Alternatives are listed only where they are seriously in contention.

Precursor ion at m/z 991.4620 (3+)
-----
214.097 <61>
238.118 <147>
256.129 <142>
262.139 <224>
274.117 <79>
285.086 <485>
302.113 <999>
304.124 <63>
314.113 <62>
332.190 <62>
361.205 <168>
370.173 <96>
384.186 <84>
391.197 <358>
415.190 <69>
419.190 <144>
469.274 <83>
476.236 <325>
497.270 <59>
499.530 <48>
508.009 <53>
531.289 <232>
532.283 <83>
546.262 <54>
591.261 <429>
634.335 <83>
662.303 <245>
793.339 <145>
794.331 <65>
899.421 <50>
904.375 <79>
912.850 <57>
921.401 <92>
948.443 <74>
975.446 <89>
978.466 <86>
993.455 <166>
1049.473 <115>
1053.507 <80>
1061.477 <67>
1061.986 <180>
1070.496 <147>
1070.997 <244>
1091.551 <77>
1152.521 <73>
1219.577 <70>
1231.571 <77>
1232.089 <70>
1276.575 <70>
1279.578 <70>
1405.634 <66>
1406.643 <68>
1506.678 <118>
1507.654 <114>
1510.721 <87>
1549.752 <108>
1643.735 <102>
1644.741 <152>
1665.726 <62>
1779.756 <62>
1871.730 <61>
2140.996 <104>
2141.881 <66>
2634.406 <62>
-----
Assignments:
| m/z | ion |
|---|---|
| 262.139 | y2 +DK |
| 361.205 | y3 +V |
| 476.236 | y4 +D |
| 591.261 | y5 +N[Deamidated] |
| 662.303 | y6 +A |
| 793.339 | y7 +M |
| 921.401 | y8 +Q |
| 1049.473 | y9 +Q |
| 1276.575 | y11 +NL |
| 1405.634 | y12 +E |
| 1506.678 | y13 +T |
| 1643.735 | y14 +H |
| 1070.496 | y19^2 |
| 1279.578 | y23^2 |
| 302.113 | b2 +WD |
| 415.190 | b3 +L |
| 904.375 | y8-17 |
| 1061.477 | y19-18^2 |
| 1061.986 | y19-17^2 |
| 1549.752 | b14-18 |
| 274.117 | a2 |
| 238.118 | internal-PTG-18 |
| 256.129 | internal-PTG |
| 384.186 | internal-PATN |
| 419.190 | internal-PTGY |
| 497.270 | internal-PATNL |
| 634.335 | internal-PATNLH |
| 1070.997 | y19^2 M+1 |
| 1406.643 | y12 M+1 |
| 1644.741 | y14 M+1 |
Proposed sequence: WDLPTGYPATNLHTENLQQMAN[Deamidated]DVDK - confident
PTMs: deamidation on N22 | Molecular formula: C129H194N34O45S | Mass error: -0.5 ppm | Intensity explained: 60% | Bond coverage: 15 of 25 | Residues whose order the peaks leave open: W1-D2, P4-Y7, P8-L12, N16-L17, D25-K26

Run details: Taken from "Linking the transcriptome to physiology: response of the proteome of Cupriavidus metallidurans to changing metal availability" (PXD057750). This one is from Cupriavidus metallidurans CH34. Cupriavidus metallidurans CH34 and its plasmid-free derivative AE104 were challenged with a toxic metal mix or starved of metals with EDTA and compared with untreated controls. Label-free bottom-up proteomics measured the proteome changes after 3 hours (1.5 cell duplications), in soluble and membrane fractions. Experimental condition: medium: Tris-buffered mineral salt medium with sodium gluconate. Digestion was done with trypsin. Fragmentation by HCD; spectra measured on Orbitrap Exploris 480.